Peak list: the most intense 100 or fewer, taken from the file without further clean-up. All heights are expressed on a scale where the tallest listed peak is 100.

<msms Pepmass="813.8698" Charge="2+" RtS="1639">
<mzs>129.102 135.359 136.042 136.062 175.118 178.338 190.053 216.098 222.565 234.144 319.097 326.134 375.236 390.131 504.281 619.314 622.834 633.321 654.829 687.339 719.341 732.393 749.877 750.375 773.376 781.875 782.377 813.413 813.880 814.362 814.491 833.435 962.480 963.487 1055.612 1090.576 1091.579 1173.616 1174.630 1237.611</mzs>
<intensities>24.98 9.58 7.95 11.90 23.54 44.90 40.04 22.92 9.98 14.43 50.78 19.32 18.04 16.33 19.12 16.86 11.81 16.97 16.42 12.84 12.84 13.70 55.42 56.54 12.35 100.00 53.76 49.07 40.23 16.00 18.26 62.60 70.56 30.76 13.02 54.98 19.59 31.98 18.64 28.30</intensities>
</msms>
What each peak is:
* 175.118 = y1
* 375.236 = y3
* 504.281 = y4
* 633.321 = y5
* 732.393 = y6
* 833.435 = y7
* 962.480 = y8
* 1090.576 = y9
* 1237.611 = y10
* 619.314 = y10^2+
* 654.829 = y11^2+
* 719.341 = y12^2+
* 190.053 = b1
* 319.097 = b2
* 390.131 = b3
* 1173.616 = y10-64
* 326.134 = b3-64
* 781.875 = prec-64^2+
* 782.377 = prec-64^2+ isotope
* 963.487 = y8 isotope
* 1091.579 = y9 isotope
Hits: {"[Acetyl]-M[Oxidation]EAM[Oxidation]KETVEESLR": "secure, 99%"}
Modifications: acetylation on the N-terminus, oxidation on M1 and oxidation on M4
Chemical formula: C65H111N17O27S2
Error: -1.6 ppm
Intensity explained: 61%
Bonds covered: 11 of 12
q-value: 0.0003
Residues the ladder does not order: S11-L12

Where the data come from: The specimen is from Arabidopsis thaliana. The study searched for regulators of the meiotic recombinase DMC1 stability in Arabidopsis by anti-FLAG immunoprecipitation-mass spectrometry of DMC1-FLAG transgenic plants, with empty-vector (FLAG) plants used to remove background interactors. Candidate interactors were analysed for GO enrichment and DMC1 ubiquitination sites were mapped. Experimental condition: treatment: anti-FLAG immunoprecipitation. The digesting enzyme was trypsin. Fragmentation by HCD; spectra measured on Orbitrap Fusion Lumos.